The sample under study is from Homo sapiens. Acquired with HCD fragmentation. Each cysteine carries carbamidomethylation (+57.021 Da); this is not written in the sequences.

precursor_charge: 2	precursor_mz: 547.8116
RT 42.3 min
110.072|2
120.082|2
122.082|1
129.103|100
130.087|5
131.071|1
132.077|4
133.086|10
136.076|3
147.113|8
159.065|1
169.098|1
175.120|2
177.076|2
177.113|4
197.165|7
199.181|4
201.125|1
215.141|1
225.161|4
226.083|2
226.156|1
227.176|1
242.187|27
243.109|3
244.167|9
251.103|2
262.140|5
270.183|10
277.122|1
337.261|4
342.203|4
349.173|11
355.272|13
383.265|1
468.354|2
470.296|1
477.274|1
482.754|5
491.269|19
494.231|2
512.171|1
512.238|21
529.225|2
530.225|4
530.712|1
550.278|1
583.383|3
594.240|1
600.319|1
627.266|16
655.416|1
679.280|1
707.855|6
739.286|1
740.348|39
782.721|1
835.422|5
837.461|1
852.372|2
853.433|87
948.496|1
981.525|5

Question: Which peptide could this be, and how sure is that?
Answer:
1. LKILDYSDK 99%

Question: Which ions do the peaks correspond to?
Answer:
  129.103 y1-H2O
  130.087 y1-NH3
  136.076 immonium Y
  147.113 y1
  199.181 int IL-CO
  225.161 b2-NH3
  227.176 int IL
  242.187 b2
  251.103 int YS
  262.140 y2
  337.261 b3-H2O
  342.203 int ILD
  349.173 y3
  355.272 b3
  468.354 b4
  470.296 int KILD
  482.754 y8-NH3++
  491.269 y8++
  494.231 y4-H2O
  512.238 y4
  583.383 b5
  627.266 y5
  740.348 y6
  835.422 y7-H2O
  853.433 y7
  948.496 b8
  981.525 y8

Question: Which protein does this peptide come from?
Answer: Leucine-rich repeat-containing protein 40 (LRRC40, Q9H9A6), residues 401 to 409.